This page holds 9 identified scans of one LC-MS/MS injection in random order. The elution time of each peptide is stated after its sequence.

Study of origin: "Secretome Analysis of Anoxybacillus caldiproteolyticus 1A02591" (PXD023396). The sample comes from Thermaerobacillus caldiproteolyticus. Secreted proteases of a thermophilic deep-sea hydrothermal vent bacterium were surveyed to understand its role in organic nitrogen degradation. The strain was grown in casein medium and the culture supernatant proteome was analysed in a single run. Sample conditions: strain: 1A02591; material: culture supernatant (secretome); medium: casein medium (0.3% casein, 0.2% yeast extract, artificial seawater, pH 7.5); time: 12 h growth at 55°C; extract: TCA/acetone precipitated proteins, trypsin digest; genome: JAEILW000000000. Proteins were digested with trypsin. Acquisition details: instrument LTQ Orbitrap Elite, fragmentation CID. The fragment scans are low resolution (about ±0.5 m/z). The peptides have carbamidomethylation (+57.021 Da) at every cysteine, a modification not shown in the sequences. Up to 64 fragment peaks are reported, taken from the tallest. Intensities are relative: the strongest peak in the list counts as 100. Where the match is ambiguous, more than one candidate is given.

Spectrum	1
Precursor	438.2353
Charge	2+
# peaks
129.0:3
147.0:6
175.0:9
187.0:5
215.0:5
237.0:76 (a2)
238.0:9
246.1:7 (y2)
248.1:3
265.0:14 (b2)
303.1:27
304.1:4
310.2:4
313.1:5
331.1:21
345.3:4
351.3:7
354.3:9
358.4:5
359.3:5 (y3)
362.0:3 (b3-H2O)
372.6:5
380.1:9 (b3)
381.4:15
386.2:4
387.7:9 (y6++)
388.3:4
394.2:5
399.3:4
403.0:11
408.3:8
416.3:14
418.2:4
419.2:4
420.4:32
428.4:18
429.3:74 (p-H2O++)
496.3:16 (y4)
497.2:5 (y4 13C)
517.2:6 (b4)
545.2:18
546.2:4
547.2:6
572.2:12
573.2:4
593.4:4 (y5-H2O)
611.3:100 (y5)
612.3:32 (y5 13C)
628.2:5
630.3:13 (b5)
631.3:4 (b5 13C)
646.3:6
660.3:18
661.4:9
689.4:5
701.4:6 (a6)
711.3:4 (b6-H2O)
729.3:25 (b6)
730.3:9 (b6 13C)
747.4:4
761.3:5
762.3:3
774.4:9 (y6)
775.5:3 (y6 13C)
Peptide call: TYDHIVK
ID confidence: 99%
Could also be: nothing close
RT (min): 24.9

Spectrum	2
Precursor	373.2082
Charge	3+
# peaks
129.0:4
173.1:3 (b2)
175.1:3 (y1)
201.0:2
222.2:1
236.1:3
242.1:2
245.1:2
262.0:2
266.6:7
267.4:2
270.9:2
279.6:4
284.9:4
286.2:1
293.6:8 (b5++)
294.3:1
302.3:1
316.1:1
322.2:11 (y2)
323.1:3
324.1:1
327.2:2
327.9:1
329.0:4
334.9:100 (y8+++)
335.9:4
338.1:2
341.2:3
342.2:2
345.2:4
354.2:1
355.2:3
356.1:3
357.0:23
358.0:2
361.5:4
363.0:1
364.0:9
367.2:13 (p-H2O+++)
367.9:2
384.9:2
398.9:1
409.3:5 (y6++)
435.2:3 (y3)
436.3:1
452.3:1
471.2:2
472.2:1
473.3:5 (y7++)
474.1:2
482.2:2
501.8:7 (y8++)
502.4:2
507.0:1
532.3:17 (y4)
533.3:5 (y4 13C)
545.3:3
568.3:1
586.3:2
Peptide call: DGKREPIFR
ID confidence: 99%
Could also be: nothing close
RT (min): 28.0

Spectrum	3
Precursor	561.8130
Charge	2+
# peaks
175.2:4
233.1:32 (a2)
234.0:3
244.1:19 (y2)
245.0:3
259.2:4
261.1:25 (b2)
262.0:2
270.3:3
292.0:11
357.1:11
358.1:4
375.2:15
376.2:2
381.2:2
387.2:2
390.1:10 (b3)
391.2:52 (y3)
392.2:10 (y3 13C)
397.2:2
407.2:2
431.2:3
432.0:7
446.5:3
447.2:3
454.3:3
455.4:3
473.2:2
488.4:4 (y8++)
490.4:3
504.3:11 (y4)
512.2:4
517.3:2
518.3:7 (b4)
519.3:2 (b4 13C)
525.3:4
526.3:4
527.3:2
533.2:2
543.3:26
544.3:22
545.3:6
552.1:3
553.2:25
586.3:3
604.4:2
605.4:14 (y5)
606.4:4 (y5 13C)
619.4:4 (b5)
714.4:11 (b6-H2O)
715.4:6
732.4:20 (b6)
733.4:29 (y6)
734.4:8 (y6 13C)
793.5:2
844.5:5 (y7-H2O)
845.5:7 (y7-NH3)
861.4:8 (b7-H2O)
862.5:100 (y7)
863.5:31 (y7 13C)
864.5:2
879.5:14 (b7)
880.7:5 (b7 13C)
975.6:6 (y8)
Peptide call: FLEQTIFPK
ID confidence: 99%
Could also be: nothing close
RT (min): 83.0

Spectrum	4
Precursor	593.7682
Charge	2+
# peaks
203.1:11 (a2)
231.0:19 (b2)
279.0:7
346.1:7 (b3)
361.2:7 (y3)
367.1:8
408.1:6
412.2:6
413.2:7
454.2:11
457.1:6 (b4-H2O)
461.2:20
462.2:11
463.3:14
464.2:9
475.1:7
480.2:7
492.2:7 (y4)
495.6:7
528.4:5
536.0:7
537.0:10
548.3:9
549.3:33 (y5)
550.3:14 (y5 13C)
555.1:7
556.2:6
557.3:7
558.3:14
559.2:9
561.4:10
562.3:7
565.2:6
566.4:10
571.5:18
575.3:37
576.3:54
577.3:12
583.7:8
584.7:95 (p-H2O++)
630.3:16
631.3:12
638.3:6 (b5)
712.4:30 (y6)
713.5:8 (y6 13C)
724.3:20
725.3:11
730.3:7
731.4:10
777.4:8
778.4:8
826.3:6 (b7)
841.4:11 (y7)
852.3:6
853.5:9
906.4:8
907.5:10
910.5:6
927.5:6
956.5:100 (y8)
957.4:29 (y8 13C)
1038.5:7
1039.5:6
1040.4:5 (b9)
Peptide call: TEDEYGMTIK
ID confidence: 99%
Could also be: nothing close
RT (min): 50.3

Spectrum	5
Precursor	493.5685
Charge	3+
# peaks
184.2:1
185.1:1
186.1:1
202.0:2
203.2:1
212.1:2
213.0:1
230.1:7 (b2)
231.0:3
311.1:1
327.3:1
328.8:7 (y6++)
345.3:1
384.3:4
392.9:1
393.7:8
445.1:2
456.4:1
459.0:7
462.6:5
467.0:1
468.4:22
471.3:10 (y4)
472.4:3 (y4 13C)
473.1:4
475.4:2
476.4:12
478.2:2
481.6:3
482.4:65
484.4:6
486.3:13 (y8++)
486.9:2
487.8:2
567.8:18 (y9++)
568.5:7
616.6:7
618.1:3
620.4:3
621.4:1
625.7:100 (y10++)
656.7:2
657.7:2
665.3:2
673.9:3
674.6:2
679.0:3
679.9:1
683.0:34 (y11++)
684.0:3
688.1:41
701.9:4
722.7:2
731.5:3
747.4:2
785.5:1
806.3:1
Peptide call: NDDYWEGKPNLK
ID confidence: 99%
Could also be: nothing close
RT (min): 50.4

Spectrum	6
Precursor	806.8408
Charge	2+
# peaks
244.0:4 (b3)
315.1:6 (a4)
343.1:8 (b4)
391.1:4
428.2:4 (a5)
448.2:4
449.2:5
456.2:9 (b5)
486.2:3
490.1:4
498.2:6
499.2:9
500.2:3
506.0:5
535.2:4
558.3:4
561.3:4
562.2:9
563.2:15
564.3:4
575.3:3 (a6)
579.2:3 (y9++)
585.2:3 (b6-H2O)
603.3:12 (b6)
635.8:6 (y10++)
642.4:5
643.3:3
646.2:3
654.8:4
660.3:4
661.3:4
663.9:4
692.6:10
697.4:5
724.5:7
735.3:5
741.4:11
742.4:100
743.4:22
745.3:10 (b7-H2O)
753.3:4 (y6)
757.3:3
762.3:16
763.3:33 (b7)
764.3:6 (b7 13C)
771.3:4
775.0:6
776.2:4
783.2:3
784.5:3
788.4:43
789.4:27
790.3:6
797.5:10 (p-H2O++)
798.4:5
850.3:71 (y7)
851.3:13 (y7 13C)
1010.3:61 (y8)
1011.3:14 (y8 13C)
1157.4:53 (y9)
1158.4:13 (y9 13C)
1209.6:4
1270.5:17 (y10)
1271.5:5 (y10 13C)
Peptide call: GADVIFCPSCTDDR
ID confidence: 99%
Could also be: nothing close
RT (min): 66.2

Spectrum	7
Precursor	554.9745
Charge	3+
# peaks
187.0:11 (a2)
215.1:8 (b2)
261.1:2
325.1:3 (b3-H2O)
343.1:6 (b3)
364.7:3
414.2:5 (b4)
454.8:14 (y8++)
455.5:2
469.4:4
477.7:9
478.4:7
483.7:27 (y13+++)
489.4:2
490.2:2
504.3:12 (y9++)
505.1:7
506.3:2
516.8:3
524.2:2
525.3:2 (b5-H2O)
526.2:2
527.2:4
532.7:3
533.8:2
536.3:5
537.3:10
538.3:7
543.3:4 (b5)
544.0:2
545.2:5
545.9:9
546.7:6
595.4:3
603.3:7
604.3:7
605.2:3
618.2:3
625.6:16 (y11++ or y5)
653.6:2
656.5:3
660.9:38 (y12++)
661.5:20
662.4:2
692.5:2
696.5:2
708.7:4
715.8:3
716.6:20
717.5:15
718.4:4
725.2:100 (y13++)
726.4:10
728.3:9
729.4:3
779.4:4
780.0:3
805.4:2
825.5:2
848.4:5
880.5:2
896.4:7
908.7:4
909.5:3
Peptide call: DVQAELVPVSHVIEK
ID confidence: 98%
Could also be: nothing close
RT (min): 80.3

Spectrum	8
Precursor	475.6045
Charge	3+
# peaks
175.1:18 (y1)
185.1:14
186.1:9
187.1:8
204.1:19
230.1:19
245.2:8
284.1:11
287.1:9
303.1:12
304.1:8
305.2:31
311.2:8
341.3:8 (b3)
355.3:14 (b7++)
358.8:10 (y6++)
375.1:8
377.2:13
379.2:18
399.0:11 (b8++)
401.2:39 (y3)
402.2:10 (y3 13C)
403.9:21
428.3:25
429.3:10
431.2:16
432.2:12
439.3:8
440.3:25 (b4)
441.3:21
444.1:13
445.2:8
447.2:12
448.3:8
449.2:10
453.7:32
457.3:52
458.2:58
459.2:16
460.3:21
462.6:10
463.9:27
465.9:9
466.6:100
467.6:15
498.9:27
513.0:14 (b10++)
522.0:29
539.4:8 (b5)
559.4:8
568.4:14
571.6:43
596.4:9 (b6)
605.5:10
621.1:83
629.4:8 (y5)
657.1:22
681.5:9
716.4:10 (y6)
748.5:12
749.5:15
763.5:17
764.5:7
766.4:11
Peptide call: RIAVVGLSNNPER
ID confidence: 99%
Could also be: nothing close
RT (min): 50.6

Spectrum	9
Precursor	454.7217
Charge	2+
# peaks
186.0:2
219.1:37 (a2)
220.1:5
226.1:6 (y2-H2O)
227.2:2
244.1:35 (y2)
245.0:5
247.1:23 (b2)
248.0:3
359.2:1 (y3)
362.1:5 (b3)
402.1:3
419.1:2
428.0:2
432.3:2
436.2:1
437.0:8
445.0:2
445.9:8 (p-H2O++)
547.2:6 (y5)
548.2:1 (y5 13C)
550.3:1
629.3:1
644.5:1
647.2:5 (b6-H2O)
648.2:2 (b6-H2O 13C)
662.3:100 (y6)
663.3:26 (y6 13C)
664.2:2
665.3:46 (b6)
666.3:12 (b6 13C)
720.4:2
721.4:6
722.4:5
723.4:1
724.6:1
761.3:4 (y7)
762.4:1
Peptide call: FVDSTDPK
ID confidence: 99%
Could also be: nothing close
RT (min): 25.7